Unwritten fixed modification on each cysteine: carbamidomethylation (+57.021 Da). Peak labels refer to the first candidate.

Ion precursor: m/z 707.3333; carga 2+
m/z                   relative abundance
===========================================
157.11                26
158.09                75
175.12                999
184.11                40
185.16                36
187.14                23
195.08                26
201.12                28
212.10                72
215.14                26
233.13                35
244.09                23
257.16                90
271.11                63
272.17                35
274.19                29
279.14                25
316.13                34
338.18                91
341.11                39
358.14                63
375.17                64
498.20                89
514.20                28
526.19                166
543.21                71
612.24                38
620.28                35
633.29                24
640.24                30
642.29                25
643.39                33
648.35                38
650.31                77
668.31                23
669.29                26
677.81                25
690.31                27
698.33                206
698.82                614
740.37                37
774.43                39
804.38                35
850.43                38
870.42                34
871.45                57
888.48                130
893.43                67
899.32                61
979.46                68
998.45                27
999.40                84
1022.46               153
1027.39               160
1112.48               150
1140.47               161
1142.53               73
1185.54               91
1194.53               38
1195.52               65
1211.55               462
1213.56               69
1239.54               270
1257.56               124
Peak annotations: 175.12 y(1); 274.19 y(2); 643.39 y(6); 774.43 y(7); 888.48 y(8); 650.31 y(11)^2; 212.10 b(2); 375.17 b(3); 526.19 b(4); 640.24 b(5); 899.32 b(8); 1027.39 b(9); 1140.47 b(10); 1239.54 b(11); 157.11 y(1)-H2O; 158.09 y(1)-NH3; 257.16 y(2)-NH3; 871.45 y(8)-NH3; 1022.46 y(9)-NH3; 1185.54 y(10)-NH3; 195.08 b(2)-NH3; 358.14 b(3)-NH3; 184.11 a(2); 498.20 a(4); 612.24 a(5); 999.40 a(9); 1112.48 a(10); 1211.55 a(11); 698.33 precursor-H2O^2; 698.82 precursor-NH3^2
First choice: NPYENMGAQLVR and a sodium ion in place of a proton (+21.982 Da), position not fixed by the fragments
Probability correct: 0.90
Other possibilities: none in contention
Observed mass: 1412.652 Da

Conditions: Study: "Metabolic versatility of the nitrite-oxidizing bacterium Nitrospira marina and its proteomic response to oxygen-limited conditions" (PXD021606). Species sampled: Nitrospira marina Nb-295. Sample conditions: strain: Nb-295; material: cells. Enzyme: trypsin. Instrument of acquisition: Q Exactive.